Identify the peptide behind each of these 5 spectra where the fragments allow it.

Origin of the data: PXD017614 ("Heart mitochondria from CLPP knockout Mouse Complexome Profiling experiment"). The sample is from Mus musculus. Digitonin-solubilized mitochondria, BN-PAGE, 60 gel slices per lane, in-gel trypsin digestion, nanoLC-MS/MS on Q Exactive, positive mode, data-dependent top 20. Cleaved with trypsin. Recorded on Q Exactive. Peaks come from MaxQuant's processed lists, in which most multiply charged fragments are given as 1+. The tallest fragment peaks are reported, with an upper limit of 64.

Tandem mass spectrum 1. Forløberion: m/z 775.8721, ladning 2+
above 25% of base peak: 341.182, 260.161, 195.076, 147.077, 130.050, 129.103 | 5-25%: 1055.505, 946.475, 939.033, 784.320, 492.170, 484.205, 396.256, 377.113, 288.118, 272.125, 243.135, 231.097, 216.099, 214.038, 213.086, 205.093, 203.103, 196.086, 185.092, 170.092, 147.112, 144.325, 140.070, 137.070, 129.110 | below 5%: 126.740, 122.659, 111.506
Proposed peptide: ETGVDLTKDNM(ox)ALQ
Match probability: 70%
Observed mass: 1549.730 Da
Peak identities:
* 147.077 = y1+
* 260.161 = y2+
* 231.097 = b2+
* 288.118 = b3+
* 130.050 = y1-NH3+
* 243.135 = y2-NH3+
* 213.086 = b2-H2O+
* 484.205 = b5-H2O+
* 1055.505 = b10-H2O+
* 203.103 = a2+
* 272.125 = int(GVD)
* 377.113 = int(DNM(ox))

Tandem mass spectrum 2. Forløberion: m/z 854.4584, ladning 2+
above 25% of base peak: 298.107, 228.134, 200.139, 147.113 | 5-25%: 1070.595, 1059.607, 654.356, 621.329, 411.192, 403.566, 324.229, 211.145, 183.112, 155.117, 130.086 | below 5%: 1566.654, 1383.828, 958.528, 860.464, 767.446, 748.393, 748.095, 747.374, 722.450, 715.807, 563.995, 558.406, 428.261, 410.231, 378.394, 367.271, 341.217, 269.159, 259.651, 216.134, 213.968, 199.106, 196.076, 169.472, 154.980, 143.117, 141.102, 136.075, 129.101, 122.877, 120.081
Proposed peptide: NILGGTVFREPIIC(triox)K
Match probability: 85%
Precursor mass error: -0.2 ppm
Matched intensity: 68%
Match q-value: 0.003
Protein match: Isocitrate dehydrogenase [NADP], mitochondrial (Idh2, P54071)
Observed mass: 1706.902 Da
Peak identities:
* 147.113 = y1+
* 298.107 = y2+
* 411.192 = y3+
* 621.329 = y5+
* 228.134 = b2+
* 341.217 = b3+
* 129.101 = y1-H2O+
* 130.086 = y1-NH3+
* 200.139 = a2+
* 211.145 = int(PI)
* 324.229 = int(PII)
* 120.081 = immonium F

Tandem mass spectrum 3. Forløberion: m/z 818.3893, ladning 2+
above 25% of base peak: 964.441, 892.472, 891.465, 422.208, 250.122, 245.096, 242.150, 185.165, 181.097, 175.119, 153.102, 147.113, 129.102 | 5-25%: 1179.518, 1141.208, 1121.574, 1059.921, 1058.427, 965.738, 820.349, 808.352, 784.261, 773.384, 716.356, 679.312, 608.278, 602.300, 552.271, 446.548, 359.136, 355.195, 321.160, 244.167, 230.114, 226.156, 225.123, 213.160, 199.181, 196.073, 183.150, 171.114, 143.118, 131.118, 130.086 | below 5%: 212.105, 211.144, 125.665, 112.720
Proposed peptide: VLPM(ox)NTGVEAGETACK
Match probability: 99%
Precursor mass error: -0.2 ppm
Matched intensity: 34%
Protein match: Ornithine aminotransferase, mitochondrial (Oat, P29758)
Observed mass: 1634.764 Da
Peak identities:
* 147.113 = y1+
* 250.122 = y2+
* 321.160 = y3+
* 422.208 = y4+
* 608.278 = y6+
* 679.312 = y7+
* 808.352 = y8+
* 964.441 = y10+
* 1179.518 = y12+
* 213.160 = b2+
* 129.102 = y1-H2O+
* 130.086 = y1-NH3+
* 185.165 = a2+
* 359.136 = int(PM(ox)N)

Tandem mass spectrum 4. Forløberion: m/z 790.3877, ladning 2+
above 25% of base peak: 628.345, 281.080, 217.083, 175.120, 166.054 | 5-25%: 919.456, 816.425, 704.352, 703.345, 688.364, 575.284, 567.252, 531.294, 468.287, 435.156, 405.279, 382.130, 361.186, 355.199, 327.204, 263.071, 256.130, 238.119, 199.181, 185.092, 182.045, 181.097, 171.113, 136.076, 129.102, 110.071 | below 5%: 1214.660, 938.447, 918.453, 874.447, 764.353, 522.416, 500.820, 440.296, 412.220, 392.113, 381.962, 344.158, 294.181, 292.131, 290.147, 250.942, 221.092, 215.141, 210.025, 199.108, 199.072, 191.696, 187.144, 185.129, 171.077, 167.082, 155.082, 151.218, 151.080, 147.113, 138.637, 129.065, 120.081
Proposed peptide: IPSAVGYQPTLATDM(ox)
Match probability: 75%
Observed mass: 1578.761 Da
Peak identities:
* 166.054 = y1+
* 281.080 = y2+
* 382.130 = y3+
* 764.353 = y7+
* 468.287 = b5+
* 688.364 = b7+
* 816.425 = b8+
* 217.083 = y2-CH4SO+
* 263.071 = y2-H2O+
* 435.156 = y4-H2O+
* 238.119 = int(PSA-H2O)
* 256.130 = int(PSA)
* 355.199 = int(PSAV)
* 412.220 = int(PSAVG)
* 575.284 = int(PSAVGY)
* 136.076 = immonium Y

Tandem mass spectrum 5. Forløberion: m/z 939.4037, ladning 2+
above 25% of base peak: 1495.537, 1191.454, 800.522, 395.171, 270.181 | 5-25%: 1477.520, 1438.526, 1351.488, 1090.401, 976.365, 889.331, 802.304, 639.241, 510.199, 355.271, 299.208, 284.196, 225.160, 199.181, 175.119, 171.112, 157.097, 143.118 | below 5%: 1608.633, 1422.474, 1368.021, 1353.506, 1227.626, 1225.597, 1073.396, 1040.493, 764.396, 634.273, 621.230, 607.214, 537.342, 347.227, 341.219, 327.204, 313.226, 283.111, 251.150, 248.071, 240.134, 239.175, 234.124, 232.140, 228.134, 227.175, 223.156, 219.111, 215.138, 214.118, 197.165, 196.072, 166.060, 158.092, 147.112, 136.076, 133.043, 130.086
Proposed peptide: VGLIGSC(cam)TNSSYEDM(diox)GR
Match probability: 90%
Precursor mass error: -0.1 ppm
Matched intensity: 77%
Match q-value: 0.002
Protein match: Aconitate hydratase, mitochondrial (Aco2, Q99KI0)
Observed mass: 1876.793 Da
Peak identities:
* 175.119 = y1+
* 232.140 = y2+
* 395.171 = y3+
* 510.199 = y4+
* 639.241 = y5+
* 802.304 = y6+
* 889.331 = y7+
* 976.365 = y8+
* 1090.401 = y9+
* 1191.454 = y10+
* 1351.488 = y11+
* 1438.526 = y12+
* 1495.537 = y13+
* 1608.633 = y14+
* 157.097 = b2+
* 270.181 = b3+
* 158.092 = y1-NH3+
* 621.230 = y5-H2O+
* 1073.396 = y9-NH3+
* 1477.520 = y13-H2O+
* 143.118 = int(GL-CO)
* 171.112 = int(GL)
* 199.181 = int(LI-CO)
* 227.175 = int(LI)
* 248.071 = int(SC(cam))
* 284.196 = int(GLI)
* 341.219 = int(GLIG)
* 133.043 = immonium C(cam)
* 136.076 = immonium Y